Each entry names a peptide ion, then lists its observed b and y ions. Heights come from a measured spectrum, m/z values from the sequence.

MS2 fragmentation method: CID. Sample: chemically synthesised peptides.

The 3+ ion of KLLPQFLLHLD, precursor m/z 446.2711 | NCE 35
134.045	1	y(1)
178.139	1	b(3)(2+)
192.598	1	y(3)(2+)
226.665	15	b(4)(2+)
242.186	3	b(2)
247.129	3	y(2)
249.140	1	y(4)(2+)
305.682	1	y(5)(2+)
355.270	35	b(3)
384.188	10	y(3)
420.771	27	b(7)(2+)
443.245	1	y(7)(2+)
452.323	7	b(4)
497.272	100	y(4)
545.842	8	b(9)(2+)
548.313	3	y(9)(2+)
580.382	56	b(5)
602.384	9	b(10)(2+)
604.856	1	y(10)(2+)
610.356	61	y(5)
727.450	38	b(6)
757.424	61	y(6)
840.534	2	b(7)
885.483	1	y(7)
953.618	1	b(8)
982.536	1	y(8)
1090.677	1	b(9)

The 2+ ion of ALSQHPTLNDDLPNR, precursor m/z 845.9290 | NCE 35
272.160	3	b(3)
368.193	1	b(7)(2+)
386.215	12	y(3)
400.219	3	b(4)
422.201	2	y(7)(2+)
499.299	41	y(4)
529.267	3	y(9)(2+)
537.278	28	b(5)
539.270	5	b(10)(2+)
577.794	3	y(10)(2+)
614.326	21	y(5)
634.331	8	b(6)
646.323	15	y(11)(2+)
653.325	2	b(12)(2+)
710.352	2	y(12)(2+)
729.353	6	y(6)
735.378	3	b(7)
753.868	21	y(13)(2+)
758.873	3	b(14)(2+)
810.410	22	y(14)(2+)
956.480	6	y(8)
962.505	7	b(9)
1057.527	6	y(9)
1077.532	8	b(10)
1154.580	100	y(10)
1192.559	27	b(11)
1291.639	6	y(11)
1305.643	8	b(12)
1402.696	1	b(13)
1419.698	1	y(12)
1506.729	1	y(13)
1516.739	3	b(14)

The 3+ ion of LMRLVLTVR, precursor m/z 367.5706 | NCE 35
137.597	1	y(2)(2+)
175.119	7	y(1)
188.121	8	y(3)(2+)
201.120	2	b(3)(2+)
244.663	40	y(4)(2+)
245.132	40	b(2)
257.662	4	b(4)(2+)
274.187	20	y(2)
294.197	11	y(5)(2+)
307.196	69	b(5)(2+)
350.739	33	y(6)(2+)
375.235	94	y(3)
401.233	9	b(3)
414.262	6	b(7)(2+)
428.790	58	y(7)(2+)
463.796	1	b(8)(2+)
488.319	100	y(4)
494.310	85	y(8)(2+)
514.317	15	b(4)
587.388	3	y(5)
613.385	51	b(5)
700.472	1	y(6)
726.469	5	b(6)
827.517	1	b(7)